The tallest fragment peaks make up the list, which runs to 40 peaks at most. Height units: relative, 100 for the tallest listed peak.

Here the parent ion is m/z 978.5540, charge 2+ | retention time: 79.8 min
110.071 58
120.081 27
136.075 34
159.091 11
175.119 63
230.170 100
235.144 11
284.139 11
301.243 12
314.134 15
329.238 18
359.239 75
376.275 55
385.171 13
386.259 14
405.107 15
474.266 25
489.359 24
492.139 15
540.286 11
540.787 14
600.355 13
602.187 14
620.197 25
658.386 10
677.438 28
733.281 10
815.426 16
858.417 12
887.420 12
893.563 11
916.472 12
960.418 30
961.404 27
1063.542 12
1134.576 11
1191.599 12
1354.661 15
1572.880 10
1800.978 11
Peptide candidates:
* (tmt)-VGGGWETFAGYLLK(tmt) - 99%
Modifications: a TMT 6/10/11-plex tag on the N-terminus and a TMT 6/10/11-plex tag on K14
Molecular formula: C88[13C]8H144N18[15N]2O23
Precursor mass error: +0.6 ppm
Explained intensity: 42%
Bonds covered: 10 of 13
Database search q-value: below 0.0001
Order not fixed by the main ion series: G3-E6
Annotated peaks:
120.081  imm(F)
136.075  imm(Y)
159.091  imm(W)
230.170  whole tag
301.243  a1
329.238  b1
376.275  y1
386.259  b2
489.359  y2
815.426  b6
893.563  y6
916.472  b7
1063.542  b8
1134.576  b9
1191.599  b10
1354.661  b11

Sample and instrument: Biological source: Mus musculus. Enzyme: trypsin. Fragment spectra were generated by HCD and measured on Orbitrap Exploris 240.